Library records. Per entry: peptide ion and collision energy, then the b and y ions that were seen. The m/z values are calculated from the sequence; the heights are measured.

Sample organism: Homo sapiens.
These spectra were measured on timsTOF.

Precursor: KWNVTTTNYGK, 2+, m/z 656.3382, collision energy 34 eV
(367.198 | 7065) "y3"; (582.288 | 7432) "y5"; (784.384 | 10000) "y7"; (831.436 | 6880) "b7"
(883.452 | 5688) "y8"; (997.495 | 4404) "y9"; (1183.574 | 6787) "y10"

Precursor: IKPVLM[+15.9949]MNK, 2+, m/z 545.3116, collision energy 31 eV
(242.186 | 1616) "b2"; (261.156 | 1312) "y2"; (392.196 | 1136) "y3"; (438.307 | 1281) "b4"
(539.232 | 1600) "y4"; (551.392 | 560) "b5"; (652.316 | 2192) "y5"; (751.384 | 928) "y6"
(848.437 | 10000) "y7"; (943.510 | 1024) "b8"

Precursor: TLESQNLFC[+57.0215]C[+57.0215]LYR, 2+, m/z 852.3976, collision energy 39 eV
(215.139 | 5737) "b2"; (338.182 | 5737) "y2"; (344.182 | 6343) "b3"; (431.214 | 2030) "b4"
(451.266 | 4568) "y3"; (559.272 | 2944) "b5"; (611.297 | 4517) "y4"; (673.315 | 3604) "b6"
(771.328 | 5278) "y5"; (786.399 | 3909) "b7"; (918.396 | 10000) "y6"; (933.468 | 4111) "b8"
(1031.480 | 3503) "y7"; (1093.498 | 2742) "b9"; (1145.523 | 4873) "y8"; (1253.529 | 2030) "b10"
(1273.582 | 3198) "y9"; (1360.614 | 4163) "y10"; (1366.613 | 1625) "b11"; (1489.656 | 2488) "y11"

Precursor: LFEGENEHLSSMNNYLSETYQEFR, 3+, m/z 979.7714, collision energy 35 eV
(261.160 | 1787) "b2"; (322.187 | 1134) "y2"; (390.202 | 3574) "b3"; (447.224 | 2234) "b4"
(451.230 | 10000) "y3"; (478.709 | 3438) "b8(2+)"; (530.241 | 3438) "y8(2+)"; (576.266 | 3196) "b5"
(579.289 | 2578) "y4"; (586.783 | 4226) "y9(2+)"; (622.283 | 4260) "b11(2+)"; (668.314 | 790) "y10(2+)"
(687.803 | 2991) "b12(2+)"; (725.336 | 3813) "y11(2+)"; (742.352 | 3608) "y5"; (744.825 | 6118) "b13(2+)"
(782.357 | 2510) "y12(2+)"; (801.846 | 2957) "b14(2+)"; (819.352 | 3608) "b7"; (843.400 | 1203) "y6"
(847.878 | 3196) "y13(2+)"; (883.378 | 3059) "b15(2+)"; (891.394 | 2578) "y14(2+)"; (934.910 | 2886) "y15(2+)"
(939.920 | 5327) "b16(2+)"; (956.411 | 2302) "b8"; (972.442 | 997) "y7"; (983.436 | 5913) "b17(2+)"
(991.452 | 4055) "y16(2+)"; (1047.957 | 7354) "b18(2+)"; (1059.474 | 2371) "y8"; (1069.495 | 2130) "b9"
(1098.481 | 997) "b19(2+)"; (1124.502 | 3025) "y18(2+)"; (1156.527 | 1855) "b10"; (1172.558 | 3298) "y9"
(1180.013 | 2302) "b20(2+)"; (1181.524 | 2852) "y19(2+)"; (1244.042 | 1615) "b21(2+)"; (1246.045 | 1443) "y20(2+)"
(1274.556 | 1855) "y21(2+)"; (1308.563 | 3401) "b22(2+)"; (1335.622 | 2510) "y10"; (1339.077 | 2234) "y22(2+)"
(1374.599 | 4536) "b12"; (1382.098 | 1719) "b23(2+)"; (1449.664 | 1203) "y11"

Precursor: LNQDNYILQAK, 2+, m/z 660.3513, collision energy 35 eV
(346.208 | 5923) "y3"; (459.293 | 5771) "y4"; (471.220 | 6538) "b4"; (572.377 | 2384) "y5"
(748.326 | 7075) "b6"; (849.483 | 2615) "y7"; (861.410 | 10000) "b7"; (964.510 | 6152) "y8"
(974.494 | 6924) "b8"; (1092.568 | 5615) "y9"

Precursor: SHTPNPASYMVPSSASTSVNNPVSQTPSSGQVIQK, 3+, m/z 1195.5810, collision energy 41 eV
(615.382 | 5396) "y5"; (759.436 | 10000) "y7"; (943.521 | 6045) "y9"; (1008.460 | 6621) "b20(2+)"
(1044.568 | 3740) "y10"; (1152.077 | 4675) "y23(2+)"; (1163.542 | 6763) "b23(2+)"; (1185.536 | 3596) "b11"
(1200.604 | 4531) "y24(2+)"; (1271.087 | 6621) "b25(2+)"; (1315.658 | 5396) "y26(2+)"; (1455.780 | 1511) "y14"

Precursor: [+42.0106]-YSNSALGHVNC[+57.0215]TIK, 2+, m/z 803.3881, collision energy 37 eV
(361.245 | 3901) "y3"; (407.156 | 3076) "b3"; (494.188 | 5493) "b4"; (521.275 | 4614) "y4"
(565.225 | 4395) "b5"; (635.318 | 3955) "y5"; (678.309 | 2803) "b6"; (734.387 | 10000) "y6"
(871.445 | 3352) "y7"; (872.390 | 3186) "b8"; (928.467 | 2307) "y8"; (971.458 | 1758) "b9"
(1041.551 | 2747) "y9"; (1085.501 | 2197) "b10"; (1112.588 | 1923) "y10"; (1199.620 | 3296) "y11"

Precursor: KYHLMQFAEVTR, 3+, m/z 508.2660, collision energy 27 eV
(276.167 | 5645) "y2"; (337.178 | 6802) "b5(2+)"; (375.235 | 5576) "y3"; (401.207 | 6396) "b6(2+)"
(425.725 | 6123) "y7(2+)"; (429.224 | 5508) "b3"; (474.742 | 8369) "b7(2+)"; (491.245 | 7822) "y8(2+)"
(504.278 | 10000) "y4"; (510.260 | 5781) "b8(2+)"; (542.309 | 6938) "b4"; (575.315 | 8501) "y5"
(673.349 | 1700) "b5"; (697.848 | 4829) "y11(2+)"; (722.383 | 3062) "y6"; (801.408 | 6938) "b6"
(850.442 | 2245) "y7"; (948.476 | 4082) "b7"; (981.482 | 2041) "y8"; (1019.513 | 3264) "b8"
(1231.625 | 2925) "y10"